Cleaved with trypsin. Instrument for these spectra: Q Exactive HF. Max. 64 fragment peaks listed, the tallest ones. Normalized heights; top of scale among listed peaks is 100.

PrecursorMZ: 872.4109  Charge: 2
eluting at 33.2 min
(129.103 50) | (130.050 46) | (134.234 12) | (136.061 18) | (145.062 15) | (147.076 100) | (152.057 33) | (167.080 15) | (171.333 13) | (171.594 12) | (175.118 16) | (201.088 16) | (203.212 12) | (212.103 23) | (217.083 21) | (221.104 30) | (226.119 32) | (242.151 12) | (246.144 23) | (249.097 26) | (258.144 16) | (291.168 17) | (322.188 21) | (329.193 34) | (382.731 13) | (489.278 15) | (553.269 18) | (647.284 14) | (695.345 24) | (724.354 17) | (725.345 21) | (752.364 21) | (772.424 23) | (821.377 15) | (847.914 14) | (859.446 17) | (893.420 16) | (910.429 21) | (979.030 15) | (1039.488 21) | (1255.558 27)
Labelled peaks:
147.076  y1
246.144  y2
322.188  b3
553.269  b6
695.345  b8
752.364  b9
910.429  b11
1039.488  b12
1255.558  b14
130.050  y1-17
821.377  b10-18
Top hit: ALHSGSAAGSAESEVGSVQ (0.99)
Calculated monoisotopic mass: 1742.8071 Da; Mass error: +0.1 ppm; Observed mass: 1742.807 Da; Termini: one end was not made by the enzyme; Residues whose order the peaks leave open: A1-H3, S4-S6, S10-A11, S13-E14, V15-S17